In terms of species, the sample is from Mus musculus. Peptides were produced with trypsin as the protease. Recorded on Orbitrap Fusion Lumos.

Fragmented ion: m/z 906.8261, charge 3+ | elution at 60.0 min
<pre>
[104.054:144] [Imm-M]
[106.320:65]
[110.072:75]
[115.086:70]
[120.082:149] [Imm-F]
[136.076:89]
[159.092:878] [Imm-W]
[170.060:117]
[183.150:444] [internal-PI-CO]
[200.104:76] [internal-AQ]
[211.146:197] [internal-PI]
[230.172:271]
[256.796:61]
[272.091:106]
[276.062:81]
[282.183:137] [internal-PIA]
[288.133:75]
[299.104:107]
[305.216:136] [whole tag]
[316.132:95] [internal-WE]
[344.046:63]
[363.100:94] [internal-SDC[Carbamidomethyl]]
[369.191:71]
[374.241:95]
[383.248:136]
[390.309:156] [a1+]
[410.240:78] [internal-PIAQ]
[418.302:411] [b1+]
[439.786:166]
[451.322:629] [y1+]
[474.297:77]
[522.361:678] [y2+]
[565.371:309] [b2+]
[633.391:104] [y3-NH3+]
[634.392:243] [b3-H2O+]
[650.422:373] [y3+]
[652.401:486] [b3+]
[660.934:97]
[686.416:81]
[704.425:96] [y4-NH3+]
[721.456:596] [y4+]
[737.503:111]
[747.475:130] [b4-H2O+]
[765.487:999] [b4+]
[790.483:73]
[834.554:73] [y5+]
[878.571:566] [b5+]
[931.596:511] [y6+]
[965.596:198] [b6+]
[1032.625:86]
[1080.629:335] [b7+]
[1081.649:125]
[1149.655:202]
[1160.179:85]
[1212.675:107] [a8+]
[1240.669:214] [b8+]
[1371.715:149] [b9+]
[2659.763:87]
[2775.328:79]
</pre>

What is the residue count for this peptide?
A total of 18 residues.

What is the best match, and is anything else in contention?
[TMTpro]-LFSLLSDC[Carbamidomethyl]MWETPIAQAK[TMTpro]
Posterior probability: 0.99

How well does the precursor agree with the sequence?
m/z (calc) = 906.8212; error = +5.4 ppm.